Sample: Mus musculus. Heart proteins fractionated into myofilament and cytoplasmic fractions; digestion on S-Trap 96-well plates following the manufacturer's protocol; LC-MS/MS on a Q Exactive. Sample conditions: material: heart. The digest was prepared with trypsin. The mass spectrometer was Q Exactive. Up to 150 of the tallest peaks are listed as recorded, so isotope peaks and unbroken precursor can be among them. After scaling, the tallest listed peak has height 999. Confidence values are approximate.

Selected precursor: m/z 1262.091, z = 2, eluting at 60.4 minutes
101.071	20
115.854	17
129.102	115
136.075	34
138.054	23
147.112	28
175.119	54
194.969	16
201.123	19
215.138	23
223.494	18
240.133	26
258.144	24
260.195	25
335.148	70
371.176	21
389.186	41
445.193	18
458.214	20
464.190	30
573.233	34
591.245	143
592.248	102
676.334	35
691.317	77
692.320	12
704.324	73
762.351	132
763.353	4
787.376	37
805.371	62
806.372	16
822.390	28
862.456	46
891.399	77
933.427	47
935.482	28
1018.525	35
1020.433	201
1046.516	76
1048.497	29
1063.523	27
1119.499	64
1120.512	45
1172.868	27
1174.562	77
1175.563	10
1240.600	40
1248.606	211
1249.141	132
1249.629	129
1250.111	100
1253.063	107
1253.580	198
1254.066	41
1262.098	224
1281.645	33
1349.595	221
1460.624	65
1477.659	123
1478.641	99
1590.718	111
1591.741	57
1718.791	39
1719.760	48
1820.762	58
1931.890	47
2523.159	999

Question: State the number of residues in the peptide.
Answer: The peptide is 21 residues long.

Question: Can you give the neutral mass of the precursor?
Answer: Neutral mass: 2522.167 Da; formula: (m/z − 1.00728) × 2.

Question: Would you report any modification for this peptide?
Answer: Yes, the peptide has carbamidomethylation on C20.

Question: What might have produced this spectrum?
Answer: {"KMESDLTQLQTEVEEAVQEC(+57.02)R": "98%"}

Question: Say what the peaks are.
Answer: 175.119 [y1], 335.148 [y2], 464.190 [y3], 691.317 [y5], 762.351 [y6], 891.399 [y7], 1020.433 [y8], 1119.499 [y9], 1349.595 [y11], 1477.659 [y12], 1590.718 [y13], 1718.791 [y14], 389.186 [b3], 591.245 [b5], 704.324 [b6], 805.371 [b7], 933.427 [b8], 1046.516 [b9], 1174.562 [b10], 1931.890 [b17], 1460.624 [y12-NH3], 371.176 [b3-H2O], 458.214 [b4-H2O], 573.233 [b5-H2O], 787.376 [b7-H2O], 676.334 [a6], 1018.525 [a9], 1253.063 [precursor-H2O++], 1253.580 [precursor-NH3++], 2523.159 [precursor], 215.138 [LT internal], 445.193 [ESDL internal], 101.071 [immonium Q], 592.248 [b5 isotope], 692.320 [y5 isotope], 763.353 [y6 isotope], 806.372 [b7 isotope], 1120.512 [y9 isotope], 1175.563 [b10 isotope]

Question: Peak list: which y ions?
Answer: y1, y2, y3, y5, y6, y7, y8, y9, y11, y12, y13 and y14.

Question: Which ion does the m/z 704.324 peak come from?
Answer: The peak at m/z 704.324 is b6: the first 6 residues (KMESDL), charge 1+.